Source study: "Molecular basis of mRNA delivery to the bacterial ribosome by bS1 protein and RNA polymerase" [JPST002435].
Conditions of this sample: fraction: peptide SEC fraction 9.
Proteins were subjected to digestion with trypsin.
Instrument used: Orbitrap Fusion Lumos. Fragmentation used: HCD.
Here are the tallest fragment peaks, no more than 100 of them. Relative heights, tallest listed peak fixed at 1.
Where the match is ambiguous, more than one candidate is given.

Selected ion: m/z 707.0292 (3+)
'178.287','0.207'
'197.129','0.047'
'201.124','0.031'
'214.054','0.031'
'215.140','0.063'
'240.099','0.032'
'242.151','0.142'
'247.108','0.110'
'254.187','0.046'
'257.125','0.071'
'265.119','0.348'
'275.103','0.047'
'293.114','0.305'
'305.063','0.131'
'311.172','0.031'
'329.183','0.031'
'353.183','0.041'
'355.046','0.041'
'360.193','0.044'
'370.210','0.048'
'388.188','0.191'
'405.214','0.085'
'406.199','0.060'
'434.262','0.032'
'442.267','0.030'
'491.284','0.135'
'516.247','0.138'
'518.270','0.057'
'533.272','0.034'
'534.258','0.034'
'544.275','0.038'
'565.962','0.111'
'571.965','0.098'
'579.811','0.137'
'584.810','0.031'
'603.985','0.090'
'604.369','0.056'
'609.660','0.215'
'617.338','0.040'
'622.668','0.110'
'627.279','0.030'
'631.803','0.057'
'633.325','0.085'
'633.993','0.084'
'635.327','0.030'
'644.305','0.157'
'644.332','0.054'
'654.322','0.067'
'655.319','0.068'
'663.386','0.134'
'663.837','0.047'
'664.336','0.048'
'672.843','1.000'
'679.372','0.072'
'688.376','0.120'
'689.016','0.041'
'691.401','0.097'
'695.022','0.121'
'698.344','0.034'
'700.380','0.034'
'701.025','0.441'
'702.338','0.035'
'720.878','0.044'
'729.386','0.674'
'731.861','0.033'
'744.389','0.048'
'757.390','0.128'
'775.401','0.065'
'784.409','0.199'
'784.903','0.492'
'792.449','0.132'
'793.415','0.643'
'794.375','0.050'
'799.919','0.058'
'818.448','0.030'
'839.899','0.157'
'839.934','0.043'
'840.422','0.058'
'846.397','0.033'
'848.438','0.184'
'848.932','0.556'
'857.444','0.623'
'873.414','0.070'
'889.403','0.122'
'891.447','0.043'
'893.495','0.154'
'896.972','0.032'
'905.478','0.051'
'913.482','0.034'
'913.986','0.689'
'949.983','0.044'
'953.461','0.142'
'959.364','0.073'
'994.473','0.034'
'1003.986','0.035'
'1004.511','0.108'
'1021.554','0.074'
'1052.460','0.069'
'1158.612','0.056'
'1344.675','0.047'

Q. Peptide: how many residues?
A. Peptide length = 19 residues.

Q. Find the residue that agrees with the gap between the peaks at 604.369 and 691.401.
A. The step is 87.032; serine (S) has residue mass 87.032 and matches it.

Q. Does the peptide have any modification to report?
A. Modifications to report: none.

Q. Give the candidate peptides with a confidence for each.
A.
- EYLQQLGEHQTTSIGSSLK 99%

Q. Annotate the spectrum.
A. 201.12 int(SI), 242.15 int(LQ), 257.13 int(QQ), 265.12 a2, 275.10 b2-H2O, 293.11 b2, 370.21 int(LQQ), 388.19 b3-H2O, 405.21 int(YLQ), 406.20 b3, 434.26 y4, 491.28 y5, 516.25 b4-H2O, 533.27 int(YLQQ), 534.26 b4, 571.97 y16+++, 579.81 y11++, 604.37 y6, 609.66 y17+++, 635.33 y12-H2O++, 644.31 b5-H2O, 644.33 y12++, 655.32 b11-H2O++, 663.84 y13-H2O++, 664.34 y13-NH3++, 672.84 y13++, 691.40 y7, 701.03 prec-H2O+++, 720.88 y14-NH3++, 729.39 y14++, 757.39 b6-H2O, 775.40 b6, 784.41 y15-H2O++, 784.90 y15-NH3++, 792.45 y8, 793.42 y15++, 848.44 y16-H2O++, 848.93 y16-NH3++, 857.44 y16++, 893.50 y9, 905.48 y17-NH3++, 913.99 y17++, 1021.55 y10, 1158.61 y11, 1344.68 y13